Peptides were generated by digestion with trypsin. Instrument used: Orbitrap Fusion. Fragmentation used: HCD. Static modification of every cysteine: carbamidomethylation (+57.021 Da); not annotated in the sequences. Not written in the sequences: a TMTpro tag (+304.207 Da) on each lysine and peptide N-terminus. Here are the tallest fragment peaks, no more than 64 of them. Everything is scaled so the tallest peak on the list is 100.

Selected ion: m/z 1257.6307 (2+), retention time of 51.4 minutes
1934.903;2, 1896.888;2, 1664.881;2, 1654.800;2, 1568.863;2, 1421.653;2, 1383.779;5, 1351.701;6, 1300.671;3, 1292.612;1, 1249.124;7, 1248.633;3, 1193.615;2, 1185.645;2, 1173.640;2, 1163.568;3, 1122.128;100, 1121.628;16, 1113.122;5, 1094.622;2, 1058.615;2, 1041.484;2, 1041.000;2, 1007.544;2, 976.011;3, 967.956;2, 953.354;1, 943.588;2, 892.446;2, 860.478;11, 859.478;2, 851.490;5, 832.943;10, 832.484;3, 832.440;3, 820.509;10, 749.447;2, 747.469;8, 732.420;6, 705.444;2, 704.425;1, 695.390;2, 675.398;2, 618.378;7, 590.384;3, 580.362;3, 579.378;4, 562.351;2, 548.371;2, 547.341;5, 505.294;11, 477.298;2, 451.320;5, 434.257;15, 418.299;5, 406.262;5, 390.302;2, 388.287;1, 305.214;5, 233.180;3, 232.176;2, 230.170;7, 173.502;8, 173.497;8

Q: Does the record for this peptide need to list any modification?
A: No, there is none to report.

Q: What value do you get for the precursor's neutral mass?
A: Taking the proton mass 1.00728 off the m/z and then multiplying by 2 gives 2513.247 Da.

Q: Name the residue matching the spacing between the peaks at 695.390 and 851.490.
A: Peak-to-peak difference 156.100; matches arginine (R), residue mass 156.101.

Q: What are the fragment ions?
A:
- tag ion, 305.21
- a1, 406.26
- b1, 434.26
- y1, 451.32
- a2, 477.30
- b2, 505.29
- y2-H2O, 562.35
- y2, 580.36
- a3, 590.38
- b3, 618.38
- y3, 695.39
- a4, 704.43
- b4, 732.42
- a5, 832.48
- y4, 851.49
- b5, 860.48
- b14^2, 967.96
- b8, 1163.57
- p-H2O^2, 1248.63
- p-NH3^2, 1249.12
- b9, 1292.61
- y8, 1351.70
- b10, 1421.65
- y11, 1654.80
- y13, 1896.89
- b14, 1934.90

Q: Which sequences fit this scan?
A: EAINQGMDEELERDEK (confidence 99%)

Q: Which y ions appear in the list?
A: y1, y2, y3, y4, y8, y11 and y13.

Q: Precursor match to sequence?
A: The theoretical m/z is 1257.6355, which gives an error of -3.8 ppm.

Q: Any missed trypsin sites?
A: 1 (after R13).